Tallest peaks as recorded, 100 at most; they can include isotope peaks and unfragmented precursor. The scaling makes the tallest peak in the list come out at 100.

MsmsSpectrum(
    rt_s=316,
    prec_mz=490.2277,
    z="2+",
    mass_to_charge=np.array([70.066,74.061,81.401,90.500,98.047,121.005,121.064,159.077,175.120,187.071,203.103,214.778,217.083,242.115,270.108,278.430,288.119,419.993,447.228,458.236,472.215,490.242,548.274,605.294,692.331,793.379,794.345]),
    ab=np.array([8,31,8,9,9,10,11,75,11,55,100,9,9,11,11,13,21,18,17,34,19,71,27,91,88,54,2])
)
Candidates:
1. DATSGTGSQR [firm]
Modifications: none
Chemical formula: C36H62N14O18
Calculated mass: 978.4367 Da
Cleavages seen: 6 of 9
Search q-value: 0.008
Stretches of unproven order: D1-A2, G7-Q9
Interpreted peaks:
m/z 74.061: Imm-T
m/z 159.077: a2
m/z 175.120: y1
m/z 187.071: b2
m/z 270.108: b3-H2O
m/z 288.119: b3
m/z 447.228: y4
m/z 548.274: y5
m/z 605.294: y6
m/z 692.331: y7
m/z 793.379: y8

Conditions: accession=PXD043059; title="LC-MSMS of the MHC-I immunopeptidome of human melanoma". The sample was taken from Homo sapiens. Conditions of this sample: extract: MHC class I immunoprecipitated peptides. No digest: the peptides were measured without adding a protease. MS/MS acquired on orbitrap.